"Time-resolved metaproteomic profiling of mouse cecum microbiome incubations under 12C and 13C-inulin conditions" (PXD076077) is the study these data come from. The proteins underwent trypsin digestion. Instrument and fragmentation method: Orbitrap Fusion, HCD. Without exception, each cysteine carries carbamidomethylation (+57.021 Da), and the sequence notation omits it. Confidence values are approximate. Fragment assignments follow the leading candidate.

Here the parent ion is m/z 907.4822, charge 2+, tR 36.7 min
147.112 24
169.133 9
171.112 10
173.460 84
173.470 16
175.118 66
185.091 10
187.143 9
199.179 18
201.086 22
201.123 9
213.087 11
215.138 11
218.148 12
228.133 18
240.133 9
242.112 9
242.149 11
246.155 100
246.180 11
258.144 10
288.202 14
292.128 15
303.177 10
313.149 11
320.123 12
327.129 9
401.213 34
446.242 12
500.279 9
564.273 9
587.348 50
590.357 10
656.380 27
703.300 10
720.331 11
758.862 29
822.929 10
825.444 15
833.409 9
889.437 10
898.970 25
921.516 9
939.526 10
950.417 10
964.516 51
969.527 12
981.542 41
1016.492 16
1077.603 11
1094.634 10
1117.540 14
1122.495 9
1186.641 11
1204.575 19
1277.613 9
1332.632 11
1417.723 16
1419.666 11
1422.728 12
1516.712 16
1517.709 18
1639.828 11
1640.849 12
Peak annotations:
y1+ 175.118
y8-NH3+ 964.516
y8+ 981.542
y3+ 401.213
y5+ 656.380
prec-NH3++ 898.970
b3+ 228.133
b7+ 720.331
y9-NH3+ 1077.603
b15+ 1639.828
b2+ 171.112
y9+ 1094.634
b7-NH3+ 703.300
b8+ 833.409
What it could be: {"IGGSNYQIPVEVRPER": 0.90}
Mods: none
Formula: C79H128N24O25
Mass error: +0.9 ppm
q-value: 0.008